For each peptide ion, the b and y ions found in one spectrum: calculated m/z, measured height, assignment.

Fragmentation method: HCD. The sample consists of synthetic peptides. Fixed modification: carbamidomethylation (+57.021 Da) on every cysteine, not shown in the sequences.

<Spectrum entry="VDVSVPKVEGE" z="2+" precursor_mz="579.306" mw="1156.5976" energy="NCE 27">
<mass_to_charge>148.060 205.082 215.103 314.171 329.674 379.208 401.203 500.271 561.288 658.341 757.409 824.488 844.441 943.509 953.530 1010.552 1058.536</mass_to_charge>
<intensity>5 6 22 10 1 2 11 3 3 100 15 2 40 18 5 1 9</intensity>
<ion>"y(1)" "y(2)" "b(2)" "b(3)" "y(6)²⁺" "y(7)²⁺" "b(4)" "b(5)" "y(5)" "y(6)" "y(7)" "b(8)" "y(8)" "y(9)" "b(9)" "b(10)" "y(10)"</ion>
</Spectrum>

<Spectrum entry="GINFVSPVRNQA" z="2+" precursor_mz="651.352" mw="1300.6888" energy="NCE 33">
<mass_to_charge>171.113 285.156 332.156 342.693 386.209 432.224 488.258 531.293 587.326 618.325 684.379 771.411 870.479 970.547 1017.548 1131.591</mass_to_charge>
<intensity>14 44 1 2 2 14 5 4 1 1 42 100 45 2 15 6</intensity>
<ion>"b(2)" "b(3)" "y(3)" "y(6)²⁺" "y(7)²⁺" "b(4)" "y(4)" "b(5)" "y(5)" "b(6)" "y(6)" "y(7)" "y(8)" "b(9)" "y(9)" "y(10)"</ion>
</Spectrum>

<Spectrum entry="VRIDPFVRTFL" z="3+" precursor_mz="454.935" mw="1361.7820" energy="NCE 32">
<mass_to_charge>132.102 242.648 256.177 291.174 369.261 440.258 484.288 492.293 536.319 542.817 581.341 616.351 635.388 728.409 782.456 879.509</mass_to_charge>
<intensity>14 8 13 3 4 4 100 17 34 12 51 9 84 17 23 5</intensity>
<ion>"y(1)" "b(4)²⁺" "b(2)" "b(5)²⁺" "b(3)" "y(7)²⁺" "b(4)" "b(8)²⁺" "y(4)" "b(9)²⁺" "b(5)" "b(10)²⁺" "y(5)" "b(6)" "y(6)" "y(7)"</ion>
</Spectrum>